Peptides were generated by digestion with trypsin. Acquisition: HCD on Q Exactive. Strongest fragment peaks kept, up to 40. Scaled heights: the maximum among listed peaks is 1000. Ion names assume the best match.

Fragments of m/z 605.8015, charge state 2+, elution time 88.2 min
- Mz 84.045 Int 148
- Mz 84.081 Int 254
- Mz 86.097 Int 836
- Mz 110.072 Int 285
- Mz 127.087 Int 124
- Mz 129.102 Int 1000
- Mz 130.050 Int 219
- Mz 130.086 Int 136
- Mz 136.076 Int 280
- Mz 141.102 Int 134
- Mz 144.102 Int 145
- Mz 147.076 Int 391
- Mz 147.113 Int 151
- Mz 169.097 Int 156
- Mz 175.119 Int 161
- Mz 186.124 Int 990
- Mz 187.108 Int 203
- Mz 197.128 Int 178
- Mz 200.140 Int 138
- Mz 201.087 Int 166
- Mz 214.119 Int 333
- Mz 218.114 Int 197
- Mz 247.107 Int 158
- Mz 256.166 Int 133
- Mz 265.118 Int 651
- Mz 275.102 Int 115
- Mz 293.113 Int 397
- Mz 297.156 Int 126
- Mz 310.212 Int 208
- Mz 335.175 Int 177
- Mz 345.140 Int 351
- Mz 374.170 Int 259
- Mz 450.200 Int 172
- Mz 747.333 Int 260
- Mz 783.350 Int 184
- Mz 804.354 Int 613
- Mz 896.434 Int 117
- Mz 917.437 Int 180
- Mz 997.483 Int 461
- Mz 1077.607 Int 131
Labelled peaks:
* 129.10 = y1-H2O
* 186.12 = a2
* 86.10 = immonium L/I
* 997.48 = y9
* 214.12 = b2
* 136.08 = immonium Y
* 84.08 = immonium K-NH3
* 783.35 = y7
* 147.11 = y1
* 84.05 = immonium E-H2O
* 200.14 = y2-H2O
* 130.09 = y1-NH3
* 297.16 = b3-H2O
* 896.43 = y8
Possible identities:
1. NVTLTDEGYAK - 0.90
PTMs: none
Explained intensity: 46%
Backbone bonds with an ion: 4 of 10
Precursor neutral mass: 1209.588 Da
Order not shown by the fragments: N1-V2, T5-A10